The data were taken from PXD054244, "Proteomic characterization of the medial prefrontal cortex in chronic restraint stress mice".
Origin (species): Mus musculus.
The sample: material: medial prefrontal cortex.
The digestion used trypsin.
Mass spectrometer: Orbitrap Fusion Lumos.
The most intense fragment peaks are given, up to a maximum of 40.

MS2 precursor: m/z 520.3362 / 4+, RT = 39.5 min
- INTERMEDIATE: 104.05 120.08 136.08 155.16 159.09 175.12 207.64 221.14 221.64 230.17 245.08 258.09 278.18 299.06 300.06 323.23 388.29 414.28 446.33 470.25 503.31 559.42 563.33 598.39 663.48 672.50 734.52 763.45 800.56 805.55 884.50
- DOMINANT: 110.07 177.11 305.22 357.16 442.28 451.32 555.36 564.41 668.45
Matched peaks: 110.07 imm(H), 221.64 b1++, 278.18 b2++, 305.22 intact tag, 414.28 a1, 442.28 b1, 451.32 y1, 555.36 b2, 564.41 y2, 734.52 y4
Leading candidate: (tmtpro)-HLDLK(tmtpro)EVALK(tmtpro) (very high)
Mods: a TMTpro tag on the N-terminus, a TMTpro tag on K5 and a TMTpro tag on K10 | Chemical formula: C77[13C]21H167N17[15N]6O24 | Theoretical neutral mass: 2077.3081 Da | Precursor error: +3.7 ppm | Cleavages seen: 5 of 9 | Protein: Atlastin-2 (Atl2, Q6PA06) | Protein positions: 418-427 | Taxon: Mus musculus | Stretches of unproven order: D3-E6, V7-A8